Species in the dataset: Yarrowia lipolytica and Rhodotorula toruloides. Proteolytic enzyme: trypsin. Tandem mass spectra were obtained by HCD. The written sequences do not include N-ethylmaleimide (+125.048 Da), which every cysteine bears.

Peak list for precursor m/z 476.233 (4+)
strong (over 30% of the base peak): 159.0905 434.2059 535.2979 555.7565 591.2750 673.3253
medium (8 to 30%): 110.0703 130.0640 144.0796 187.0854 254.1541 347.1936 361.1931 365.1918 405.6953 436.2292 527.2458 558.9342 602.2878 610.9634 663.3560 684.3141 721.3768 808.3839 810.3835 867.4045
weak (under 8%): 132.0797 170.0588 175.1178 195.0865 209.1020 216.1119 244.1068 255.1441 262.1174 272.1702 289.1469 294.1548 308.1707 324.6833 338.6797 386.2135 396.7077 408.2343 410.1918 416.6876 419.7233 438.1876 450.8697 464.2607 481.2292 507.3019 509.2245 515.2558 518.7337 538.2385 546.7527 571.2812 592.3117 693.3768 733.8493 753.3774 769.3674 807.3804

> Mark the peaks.
175.1178 → y1 +R
272.1702 → y2 +P
386.2135 → y3 +N
515.2558 → y4 +E
602.2878 → y5 +S
673.3253 → y6 +A
810.3835 → y7 +H
405.6953 → y7^2
867.4045 → y8 +G
434.2059 → y8^2
527.2458 → y9^2 +W
555.7565 → y10^2 +G
591.2750 → y11^2 +A
684.3141 → y12^2 +W
733.8493 → y13^2 +V
769.3674 → y14^2 +A
558.9342 → y15^3 +H
610.9634 → y17^3 +GV
365.1918 → b4
436.2292 → b5 +A
535.2979 → b6 +V
721.3768 → b7 +W
361.1931 → b7^2
396.7077 → b8^2 +A
255.1441 → y2-NH3
518.7337 → y9-NH3^2
546.7527 → y10-H2O^2
408.2343 → a5
507.3019 → a6
693.3768 → a7
195.0865 → internal-GH
209.1020 → internal-HA
216.1119 → internal-GW-CO
244.1068 → internal-GW
294.1548 → internal-GVH
308.1707 → internal-VHA
438.1876 → internal-GWGH
110.0703 → immonium H
159.0905 → immonium W

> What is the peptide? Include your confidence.
AGVHAVWAGWGHASENPR
Est. probability: 99%

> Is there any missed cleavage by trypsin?
Missed sites: 0.

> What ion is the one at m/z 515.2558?
m/z 515.2558 is labelled y4, which refers to the last 4 residues (ENPR), charge 1+.

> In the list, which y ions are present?
y1, y2, y3, y4, y5, y6, y7, y8, y9, y10, y11, y12, y13, y14, y15 and y17.

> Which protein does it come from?
Acetyl-CoA carboxylase (Rt10032_c06g2756, A0A511KED7, Rhodotorula toruloides), residues 424 to 441; it is shared, with other genes numbering 3.